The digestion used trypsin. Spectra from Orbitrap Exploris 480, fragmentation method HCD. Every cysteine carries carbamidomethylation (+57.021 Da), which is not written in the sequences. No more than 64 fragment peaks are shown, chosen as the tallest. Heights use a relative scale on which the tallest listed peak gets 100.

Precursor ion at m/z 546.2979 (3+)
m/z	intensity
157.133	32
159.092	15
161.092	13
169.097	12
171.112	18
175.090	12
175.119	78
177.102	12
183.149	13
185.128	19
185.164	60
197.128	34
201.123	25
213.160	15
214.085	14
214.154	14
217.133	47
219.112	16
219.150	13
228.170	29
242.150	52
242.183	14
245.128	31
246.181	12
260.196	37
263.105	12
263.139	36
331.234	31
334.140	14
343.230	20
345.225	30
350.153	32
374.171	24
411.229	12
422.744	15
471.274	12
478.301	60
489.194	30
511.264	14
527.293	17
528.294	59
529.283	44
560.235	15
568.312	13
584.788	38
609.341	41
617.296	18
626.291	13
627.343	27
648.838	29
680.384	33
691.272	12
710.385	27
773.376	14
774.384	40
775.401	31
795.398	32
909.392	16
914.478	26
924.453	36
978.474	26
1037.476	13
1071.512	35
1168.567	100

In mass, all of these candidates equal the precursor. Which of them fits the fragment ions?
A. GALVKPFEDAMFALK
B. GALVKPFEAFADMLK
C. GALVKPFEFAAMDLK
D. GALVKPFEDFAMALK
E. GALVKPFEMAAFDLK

Option A.

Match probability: 99%
Explained peaks: 260.196 = y2, 331.234 = y3, 478.301 = y4, 609.341 = y5, 680.384 = y6, 795.398 = y7, 924.453 = y8, 1071.512 = y9, 1168.567 = y10, 584.788 = y10(2+), 648.838 = y11(2+), 527.293 = y14(3+), 242.150 = b3, 214.154 = a3, 350.153 = int AMF, 374.171 = int PFE, 489.194 = int PFED, 560.235 = int PFEDA, 691.272 = int PFEDAM